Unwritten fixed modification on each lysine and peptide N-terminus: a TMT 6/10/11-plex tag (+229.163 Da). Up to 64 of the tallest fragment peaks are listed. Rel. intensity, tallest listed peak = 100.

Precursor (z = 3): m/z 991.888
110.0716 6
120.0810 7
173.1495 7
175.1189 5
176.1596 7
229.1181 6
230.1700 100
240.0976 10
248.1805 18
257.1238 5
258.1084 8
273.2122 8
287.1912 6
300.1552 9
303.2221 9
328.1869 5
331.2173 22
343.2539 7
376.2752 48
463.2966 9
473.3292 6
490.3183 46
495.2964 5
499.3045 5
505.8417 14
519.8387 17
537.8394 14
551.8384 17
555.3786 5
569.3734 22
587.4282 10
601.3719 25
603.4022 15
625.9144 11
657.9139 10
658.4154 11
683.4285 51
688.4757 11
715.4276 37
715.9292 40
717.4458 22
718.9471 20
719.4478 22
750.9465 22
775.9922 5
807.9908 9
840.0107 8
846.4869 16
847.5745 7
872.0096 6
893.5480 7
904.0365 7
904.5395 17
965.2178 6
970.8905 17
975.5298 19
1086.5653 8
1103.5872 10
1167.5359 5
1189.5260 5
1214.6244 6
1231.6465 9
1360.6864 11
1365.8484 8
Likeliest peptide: KTPM(+15.99)GIVLDALEQQEENINK
How sure: firm
Elemental formula: C121[13C]12H224N29[15N]3O41S | Explained intensity: 55% | Cleavages seen: 17 of 19 | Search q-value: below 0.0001 | Protein match: PRA1 family protein (ARL6IP5, K9KB55) | Position in protein: 159-178 | Protein's organism: Equus caballus | Residues the ladder does not order: P3-G5
Ions assigned:
y1 +K 376.2752
y2 +N 490.3183
y3 +I 603.4022
y4 +N 717.4458
y5 +E 846.4869
y6 +E 975.5298
y7 +Q 1103.5872
y8 +Q 1231.6465
y9 +E 1360.6864
b1 +K 587.4282
b2 +T 688.4757
b5²⁺ +PM(+15.99)G 495.2964
b6²⁺ +I 551.8384
b7²⁺ +V 601.3719
b8²⁺ +L 657.9139
b9²⁺ +D 715.4276
b10²⁺ +A 750.9465
b12²⁺ +LE 872.0096
y7-NH3 1086.5653
y8-NH3 1214.6244
b9-CH4SO 1365.8484
LDA internal 300.1552
VLD internal 328.1869
intact tag 230.1700
b8²⁺ 13C 658.4154
b9²⁺ 13C 715.9292

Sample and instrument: The biological material was derived from Equus caballus. Recorded for this sample: strain: Warmblood; material: gluteus medius muscle; mixed groups: myofibrillar myopathy and control horses in one TMT10 set; extract: RIPA buffer protein extract, tryptic peptides. Protein cleavage by trypsin. Analysis was carried out on Q Exactive HF.